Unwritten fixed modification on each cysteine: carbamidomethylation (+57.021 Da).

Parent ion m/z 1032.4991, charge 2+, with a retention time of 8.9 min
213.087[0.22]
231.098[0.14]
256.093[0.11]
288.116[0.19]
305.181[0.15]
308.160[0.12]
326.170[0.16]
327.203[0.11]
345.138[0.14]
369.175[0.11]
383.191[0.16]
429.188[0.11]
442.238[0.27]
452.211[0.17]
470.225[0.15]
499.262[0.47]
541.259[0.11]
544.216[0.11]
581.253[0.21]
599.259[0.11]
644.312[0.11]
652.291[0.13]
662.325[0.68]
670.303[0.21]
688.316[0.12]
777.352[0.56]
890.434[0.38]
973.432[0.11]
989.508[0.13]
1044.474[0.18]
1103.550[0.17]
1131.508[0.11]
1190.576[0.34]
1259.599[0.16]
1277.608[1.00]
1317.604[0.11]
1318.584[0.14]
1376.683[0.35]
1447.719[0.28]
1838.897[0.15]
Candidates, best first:
1. ETLGSEAVSSNVIDYGHASK [99%]
PTMs: none
Molecular formula: C87H138N24O34
Monoisotopic mass: 2062.9807 Da
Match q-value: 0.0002
Fragment assignments:
213.087[0.22] b2-H2O
231.098[0.14] b2
256.093[0.11] unknown
288.116[0.19] internal-SEA
305.181[0.15] y3
308.160[0.12] unknown
326.170[0.16] b3-H2O
327.203[0.11] internal-NVI
345.138[0.14] internal-GSEA
369.175[0.11] unknown
383.191[0.16] b4-H2O
429.188[0.11] internal-YGHA
442.238[0.27] y4
452.211[0.17] unknown
470.225[0.15] b5-H2O
499.262[0.47] y5
541.259[0.11] unknown
544.216[0.11] unknown
581.253[0.21] unknown
599.259[0.11] b6-H2O
644.312[0.11] y6-H2O
652.291[0.13] unknown
662.325[0.68] y6
670.303[0.21] b7-H2O
688.316[0.12] b7
777.352[0.56] y7
890.434[0.38] y8
973.432[0.11] unknown
989.508[0.13] y9
1044.474[0.18] unknown
1103.550[0.17] y10
1131.508[0.11] unknown
1190.576[0.34] y11
1259.599[0.16] y12-H2O
1277.608[1.00] y12
1317.604[0.11] unknown
1318.584[0.14] unknown
1376.683[0.35] y13
1447.719[0.28] y14
1838.897[0.15] unknown

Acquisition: Sample details: material: cells. Proteins were cut into peptides with trypsin. The data come from Orbitrap Fusion Lumos.